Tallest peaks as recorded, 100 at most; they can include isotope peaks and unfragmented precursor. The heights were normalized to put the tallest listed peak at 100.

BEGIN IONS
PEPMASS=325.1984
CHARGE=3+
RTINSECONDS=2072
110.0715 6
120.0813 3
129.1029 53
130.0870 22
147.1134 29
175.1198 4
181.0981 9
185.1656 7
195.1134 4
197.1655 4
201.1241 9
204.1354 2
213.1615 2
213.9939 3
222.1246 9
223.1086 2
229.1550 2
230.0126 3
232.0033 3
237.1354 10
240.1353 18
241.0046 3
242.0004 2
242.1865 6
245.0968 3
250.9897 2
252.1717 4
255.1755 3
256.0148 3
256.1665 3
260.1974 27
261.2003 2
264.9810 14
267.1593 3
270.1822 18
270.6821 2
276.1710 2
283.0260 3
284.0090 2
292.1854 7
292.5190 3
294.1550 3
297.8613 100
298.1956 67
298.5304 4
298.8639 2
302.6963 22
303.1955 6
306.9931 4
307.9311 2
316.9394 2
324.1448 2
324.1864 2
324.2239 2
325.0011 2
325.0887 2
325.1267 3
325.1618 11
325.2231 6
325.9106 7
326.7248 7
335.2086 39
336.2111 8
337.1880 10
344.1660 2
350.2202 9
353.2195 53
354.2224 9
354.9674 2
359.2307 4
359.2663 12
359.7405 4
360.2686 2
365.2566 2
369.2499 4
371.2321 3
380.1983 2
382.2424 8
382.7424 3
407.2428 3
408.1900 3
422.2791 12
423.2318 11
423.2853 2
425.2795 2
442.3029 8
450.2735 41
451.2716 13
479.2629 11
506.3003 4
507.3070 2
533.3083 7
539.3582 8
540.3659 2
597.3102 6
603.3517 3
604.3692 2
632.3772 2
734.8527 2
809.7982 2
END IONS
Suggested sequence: EKLPM[Oxidation]VLK [confident, 99%]
Molecular formula: C44H80N10O12S | Theoretical neutral mass: 972.5678 Da | Mass error: +5.7 ppm | Explained intensity: 35% | Source protein: Signal peptide peptidase-like 2B (SPPL2B, Q8TCT7) | Organism: Homo sapiens | Precursor neutral mass: 972.573 Da | Order not fixed by the main ion series: E1-L3
Fragment assignments: 147.1134 y1+, 260.1974 y2+, 359.2663 y3+, 506.3003 y4+, 603.3517 y5+, 371.2321 b3+, 129.1029 y1-H2O+, 130.0870 y1-NH3+, 242.1865 y2-H2O+, 442.3029 y4-CH4SO+, 539.3582 y5-CH4SO+, 240.1353 b2-H2O+, 353.2195 b3-H2O+, 450.2735 b4-H2O+, 597.3102 b5-H2O+, 344.1660 internal PM[Oxidation]V, 261.2003 y2+ M+1, 354.2224 b3-H2O+ M+1, 360.2686 y3+ M+1, 507.3070 y4+ M+1, 540.3659 y5-CH4SO+ M+1

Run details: In terms of species, the sample is from Homo sapiens. Digest: trypsin. Peptide fragmentation: HCD.